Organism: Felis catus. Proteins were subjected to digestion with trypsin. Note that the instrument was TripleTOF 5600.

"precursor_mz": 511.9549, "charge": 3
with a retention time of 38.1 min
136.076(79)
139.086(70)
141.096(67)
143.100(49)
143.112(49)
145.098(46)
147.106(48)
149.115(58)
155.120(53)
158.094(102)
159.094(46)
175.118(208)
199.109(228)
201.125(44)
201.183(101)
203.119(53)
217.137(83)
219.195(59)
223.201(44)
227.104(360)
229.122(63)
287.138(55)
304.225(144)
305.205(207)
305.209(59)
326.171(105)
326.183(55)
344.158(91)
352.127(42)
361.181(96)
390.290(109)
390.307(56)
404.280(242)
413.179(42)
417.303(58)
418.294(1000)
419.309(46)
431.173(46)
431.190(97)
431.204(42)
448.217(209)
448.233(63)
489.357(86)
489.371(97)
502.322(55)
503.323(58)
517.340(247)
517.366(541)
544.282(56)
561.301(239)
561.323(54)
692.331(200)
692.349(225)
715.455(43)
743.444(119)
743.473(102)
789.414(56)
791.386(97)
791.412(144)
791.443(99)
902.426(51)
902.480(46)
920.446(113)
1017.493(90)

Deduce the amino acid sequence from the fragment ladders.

The precursor ion at m/z 511.9549 carries charge 3+, so its neutral mass is 1532.843 Da.

y ions read from the C-terminal end; the starting point is water plus a proton (19.018):
y1 175.118: +156.100 = R
y ion 361.181: +186.063 = a gap, perhaps W, or A + D, or E + G
y ion 448.217: +87.036 = S
y ion 561.301: +113.084 = L/I
y ion 692.331: +131.030 = M
y ion 791.412: +99.081 = V
y ion 920.446: +129.034 = E
y ion 1017.493: +97.047 = P
How far from the last y ion to MH+? 516.36 = a gap, perhaps L/I + V, after taking off the terminal +304.21

b ladder, starting at 1.007 for a proton, read from the N-terminus:
b1 418.294: +417.287 = L/I with the terminal +304.21
b2 517.366: +99.072 = V
b4 743.473: +226.107 = a gap, perhaps E + P

These steps get as far as (+304.21)-LVPEVMLS<gap 186.063>R, leaving the gaps open. L is written for L/I.

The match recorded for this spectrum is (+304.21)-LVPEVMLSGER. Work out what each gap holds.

- GE: calculated 186.064, observed 186.063
The whole peptide comes to 1532.854 Da, against 1532.843 measured.

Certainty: 99%
What each peak is:
418.29: b1
517.37: b2
227.10: int PE
561.30: y5
448.22: y4
175.12: y1
692.33: y6
791.41: y7
920.45: y8
326.17: int VPE
158.09: y1-17
743.47: b4
431.19: y4-17
489.37: a2
361.18: y3
344.16: y3-17
1017.49: y9
544.28: y5-17
390.31: a1
287.14: y2-17
902.43: y8-18